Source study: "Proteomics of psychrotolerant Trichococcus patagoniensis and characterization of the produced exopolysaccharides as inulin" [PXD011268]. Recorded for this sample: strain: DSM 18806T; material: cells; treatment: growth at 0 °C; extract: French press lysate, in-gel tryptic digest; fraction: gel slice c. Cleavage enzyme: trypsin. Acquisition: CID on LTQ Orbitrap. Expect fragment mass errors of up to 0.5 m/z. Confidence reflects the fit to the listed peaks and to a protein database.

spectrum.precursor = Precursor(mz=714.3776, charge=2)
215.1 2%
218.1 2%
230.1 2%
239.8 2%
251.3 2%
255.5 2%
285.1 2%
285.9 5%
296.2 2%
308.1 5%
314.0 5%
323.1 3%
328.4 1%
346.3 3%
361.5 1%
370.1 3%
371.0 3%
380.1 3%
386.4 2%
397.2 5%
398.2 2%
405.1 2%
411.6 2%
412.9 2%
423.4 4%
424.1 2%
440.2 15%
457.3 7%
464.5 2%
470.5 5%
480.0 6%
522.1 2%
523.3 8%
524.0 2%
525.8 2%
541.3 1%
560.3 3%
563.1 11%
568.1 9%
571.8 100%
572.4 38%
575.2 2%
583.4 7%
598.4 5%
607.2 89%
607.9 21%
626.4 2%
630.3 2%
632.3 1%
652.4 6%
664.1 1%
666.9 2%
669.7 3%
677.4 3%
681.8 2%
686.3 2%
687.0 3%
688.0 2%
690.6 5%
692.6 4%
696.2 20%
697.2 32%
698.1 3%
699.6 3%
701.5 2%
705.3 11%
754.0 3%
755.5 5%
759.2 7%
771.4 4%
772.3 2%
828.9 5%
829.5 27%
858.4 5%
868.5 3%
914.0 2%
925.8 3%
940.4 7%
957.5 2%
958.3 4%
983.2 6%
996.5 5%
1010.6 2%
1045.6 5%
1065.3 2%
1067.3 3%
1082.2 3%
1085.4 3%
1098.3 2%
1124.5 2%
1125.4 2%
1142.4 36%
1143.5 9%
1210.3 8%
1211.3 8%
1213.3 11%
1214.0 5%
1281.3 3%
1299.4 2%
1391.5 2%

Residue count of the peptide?
It has 14 residues.

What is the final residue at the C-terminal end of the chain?
Residue: lysine (K).

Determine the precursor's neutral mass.
(m/z − 1.00728) × 2 = 1426.741 Da.

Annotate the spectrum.
y2 +AK = 218.1; y5 +DVK = 560.3; y8 +GPD = 829.5; y9 +E = 958.3; y11 +PS = 1142.4; y11^2 = 571.8; y12 +A = 1213.3; y12^2 = 607.2; b2 +TL = 215.1; b3 +A = 285.9; b10 = 983.2; b11 +V = 1082.2; b12 +K = 1210.3; b13 +A = 1281.3; y11-H2O^2 or y11-NH3^2 = 563.1; precursor-H2O^2 = 705.3; y11 iso1 = 1143.5; b12 iso1 = 1211.3

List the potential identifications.
#1 TLAPSEGPDDVKAK [confident, 99%]